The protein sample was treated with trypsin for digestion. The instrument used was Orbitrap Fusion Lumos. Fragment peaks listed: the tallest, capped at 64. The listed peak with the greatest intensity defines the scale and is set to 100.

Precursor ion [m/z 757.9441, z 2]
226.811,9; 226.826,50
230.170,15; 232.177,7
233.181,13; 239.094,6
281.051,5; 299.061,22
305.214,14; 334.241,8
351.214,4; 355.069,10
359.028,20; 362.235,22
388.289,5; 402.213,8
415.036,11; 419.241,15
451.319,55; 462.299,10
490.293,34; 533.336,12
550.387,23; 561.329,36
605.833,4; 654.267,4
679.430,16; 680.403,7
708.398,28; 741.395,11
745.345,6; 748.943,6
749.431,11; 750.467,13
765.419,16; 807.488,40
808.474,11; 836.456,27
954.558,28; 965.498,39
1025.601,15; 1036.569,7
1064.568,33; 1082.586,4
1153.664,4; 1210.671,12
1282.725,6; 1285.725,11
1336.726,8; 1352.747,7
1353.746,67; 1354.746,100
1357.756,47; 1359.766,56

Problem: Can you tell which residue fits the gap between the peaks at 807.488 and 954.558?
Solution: The gap equals 147.070 and corresponds to phenylalanine (F), which has a residue mass of 147.068.

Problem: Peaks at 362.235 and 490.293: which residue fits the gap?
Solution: A gap of 128.058 fits glutamine (Q), residue mass 128.059.

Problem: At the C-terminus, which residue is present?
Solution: K, that is, lysine.

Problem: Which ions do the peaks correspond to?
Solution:
| m/z | ion |
|---|---|
| 451.32 | y1 +K[TMTpro] |
| 550.39 | y2 +V |
| 679.43 | y3 +E |
| 750.47 | y4 +A |
| 807.49 | y5 +G |
| 954.56 | y6 +F |
| 1025.60 | y7 +A |
| 362.24 | b1 +[TMTpro]-G |
| 490.29 | b2 +Q |
| 561.33 | b3 +A |
| 708.40 | b4 +F |
| 765.42 | b5 +G |
| 836.46 | b6 +A |
| 965.50 | b7 +E |
| 1064.57 | b8 +V |
| 334.24 | a1 |
| 462.30 | a2 |
| 533.34 | a3 |
| 680.40 | a4 |
| 1036.57 | a8 |
| 748.94 | prec-H2O++ |
| 749.43 | prec-NH3++ |
| 305.21 | whole tag |

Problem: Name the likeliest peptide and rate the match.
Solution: [TMTpro]-GQAFGAEVK[TMTpro] (secure)

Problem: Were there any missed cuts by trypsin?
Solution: Zero missed sites.

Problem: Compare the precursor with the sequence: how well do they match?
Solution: Theoretical m/z = 757.9448, thus error = -0.9 ppm.